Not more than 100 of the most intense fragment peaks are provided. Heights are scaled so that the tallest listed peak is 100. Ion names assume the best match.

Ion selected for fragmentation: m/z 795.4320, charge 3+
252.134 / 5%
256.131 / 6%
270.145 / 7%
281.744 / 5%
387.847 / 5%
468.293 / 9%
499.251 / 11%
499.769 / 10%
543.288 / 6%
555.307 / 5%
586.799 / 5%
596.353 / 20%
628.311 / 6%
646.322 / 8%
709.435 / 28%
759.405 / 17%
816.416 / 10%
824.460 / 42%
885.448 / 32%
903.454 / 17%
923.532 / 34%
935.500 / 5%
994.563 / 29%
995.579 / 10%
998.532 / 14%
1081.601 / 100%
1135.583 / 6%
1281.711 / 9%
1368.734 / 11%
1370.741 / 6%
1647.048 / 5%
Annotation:
468.293  y4
596.353  y6 +GA
709.435  y7 +L
824.460  y8 +D
923.532  y9 +V
994.563  y10 +A
1081.601  y11 +S
1281.711  y13 +SL
1368.734  y14 +S
256.131  b2 +[+57.0215]-TP
499.251  b5 +VGS
646.322  b6 +F
759.405  b7 +L
816.416  b8 +G
903.454  b9 +S
628.311  b6-H2O
885.448  b9-H2O
998.532  b10-H2O
Peptide candidates:
1. [+57.0215]-TPVGSFLGSLSSLSAVDLGAHAIK (confidence 0.75)
Precursor neutral mass: 2383.274 Da

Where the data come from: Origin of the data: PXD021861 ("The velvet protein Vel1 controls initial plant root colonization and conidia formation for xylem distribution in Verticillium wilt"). Derived from Verticillium dahliae JR2. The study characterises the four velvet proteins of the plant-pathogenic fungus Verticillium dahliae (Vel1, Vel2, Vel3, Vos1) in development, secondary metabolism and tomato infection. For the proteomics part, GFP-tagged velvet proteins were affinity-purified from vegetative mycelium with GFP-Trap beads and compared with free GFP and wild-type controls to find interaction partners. Protease: trypsin. Acquisition was done on Q Exactive HF. These are deconvoluted peaks, so an ion of higher charge, the precursor included, can appear at its 1+ m/z.